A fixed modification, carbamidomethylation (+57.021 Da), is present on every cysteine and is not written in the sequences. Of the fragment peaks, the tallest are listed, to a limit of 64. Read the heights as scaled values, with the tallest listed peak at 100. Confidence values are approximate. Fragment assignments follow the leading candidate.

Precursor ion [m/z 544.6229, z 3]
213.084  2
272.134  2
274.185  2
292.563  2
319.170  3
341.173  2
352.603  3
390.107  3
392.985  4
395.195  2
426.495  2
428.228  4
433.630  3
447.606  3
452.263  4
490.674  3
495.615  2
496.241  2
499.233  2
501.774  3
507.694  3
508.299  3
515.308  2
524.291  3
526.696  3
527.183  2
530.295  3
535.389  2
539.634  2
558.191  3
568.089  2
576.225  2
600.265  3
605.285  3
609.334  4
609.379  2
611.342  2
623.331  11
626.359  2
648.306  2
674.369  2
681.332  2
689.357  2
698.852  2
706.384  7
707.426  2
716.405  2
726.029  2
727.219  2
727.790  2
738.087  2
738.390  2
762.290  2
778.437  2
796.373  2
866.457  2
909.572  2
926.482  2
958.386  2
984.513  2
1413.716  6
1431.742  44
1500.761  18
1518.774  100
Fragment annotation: y5 at 609.334, y6 +P at 706.384, y9++ +PQA at 501.774, y11++ +SR at 623.331, y12 +W at 1431.742, y13 +S at 1518.774, b7++ at 428.228, b8 +A at 926.482, y6-NH3 at 689.357, y9-H2O at 984.513, y12-H2O at 1413.716, y13-H2O at 1500.761
Peptide: ISWSRPQAPITGYR
Confidence: high, 99%
Could also be: none found
Mods: none; Elemental formula: C74H114N22O20; Calculated mass: 1630.8580 Da; Mass error: -6.8 ppm; Intensity explained: 63%; Backbone bonds with an ion: 7 of 13; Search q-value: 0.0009

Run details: Enzyme used for proteolysis: trypsin. Acquisition was done on timsTOF Pro.